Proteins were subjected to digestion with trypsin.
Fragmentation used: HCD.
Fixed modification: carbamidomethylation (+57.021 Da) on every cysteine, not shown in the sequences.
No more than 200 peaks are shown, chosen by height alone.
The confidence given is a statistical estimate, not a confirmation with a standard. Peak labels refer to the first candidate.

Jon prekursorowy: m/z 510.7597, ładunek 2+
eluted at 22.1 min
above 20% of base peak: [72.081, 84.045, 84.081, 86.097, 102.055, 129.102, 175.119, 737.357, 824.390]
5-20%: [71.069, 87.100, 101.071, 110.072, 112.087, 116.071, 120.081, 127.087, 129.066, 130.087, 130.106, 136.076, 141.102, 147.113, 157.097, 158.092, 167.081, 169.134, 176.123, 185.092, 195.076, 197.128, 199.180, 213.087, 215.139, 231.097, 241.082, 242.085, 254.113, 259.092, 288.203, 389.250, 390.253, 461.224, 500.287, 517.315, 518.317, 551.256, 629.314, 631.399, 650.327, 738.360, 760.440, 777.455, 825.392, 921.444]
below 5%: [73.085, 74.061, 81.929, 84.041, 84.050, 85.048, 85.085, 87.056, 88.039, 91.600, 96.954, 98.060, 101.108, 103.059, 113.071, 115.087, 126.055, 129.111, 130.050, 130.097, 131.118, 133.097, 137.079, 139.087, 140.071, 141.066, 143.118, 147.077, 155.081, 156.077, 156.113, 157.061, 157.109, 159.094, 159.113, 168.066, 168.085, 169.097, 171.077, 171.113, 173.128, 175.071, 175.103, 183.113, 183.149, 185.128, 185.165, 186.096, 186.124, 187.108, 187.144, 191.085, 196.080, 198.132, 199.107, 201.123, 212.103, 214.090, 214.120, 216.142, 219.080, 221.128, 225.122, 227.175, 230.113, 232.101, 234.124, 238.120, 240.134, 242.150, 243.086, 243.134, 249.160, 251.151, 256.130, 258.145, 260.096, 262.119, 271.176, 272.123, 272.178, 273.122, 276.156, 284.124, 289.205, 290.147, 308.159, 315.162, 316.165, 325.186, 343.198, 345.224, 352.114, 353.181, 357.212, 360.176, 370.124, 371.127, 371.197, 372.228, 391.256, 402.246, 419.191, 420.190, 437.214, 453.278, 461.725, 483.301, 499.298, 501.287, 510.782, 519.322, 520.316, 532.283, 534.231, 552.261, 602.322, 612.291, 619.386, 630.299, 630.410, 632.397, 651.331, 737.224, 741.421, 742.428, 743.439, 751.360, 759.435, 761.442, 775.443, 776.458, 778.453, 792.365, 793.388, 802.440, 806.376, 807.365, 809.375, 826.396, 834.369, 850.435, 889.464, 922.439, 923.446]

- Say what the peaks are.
  175.119  y1+
824.390  y7+
72.081  Imm-V
737.357  y6+
825.392  y7+ M+1
197.128  b2+
169.134  a2+
551.256  y4+
120.081  Imm-F
158.092  y1-NH3+
921.444  y8+
461.224  y8++
112.087  Imm-R-NH3
254.113  int PSS-H2O
650.327  y5+
738.360  y6+ M+1
176.123  y1+ M+1
437.214  y3+
806.376  y7-H2O+
272.123  int PSS
353.181  b4-H2O+
922.439  y8+ M+1
87.056  Imm-N
826.396  y7+ M+2
198.132  b2+ M+1
552.261  y4+ M+1
88.039  Imm-D
343.198  a4+
461.725  y8++ M+1
420.190  y3-NH3+
290.147  y2+
534.231  y4-NH3+
807.365  y7-NH3+
157.109  y1-H2O+
73.085  Imm-V M+1
273.122  y2-NH3+
371.197  b4+
159.094  y1-NH3+ M+1
651.331  y5+ M+1
360.176  y6-H2O++
923.446  y8+ M+2

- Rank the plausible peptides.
  VPSSVNFDR
Match confidence: 0.99
Alternative assignments: none in contention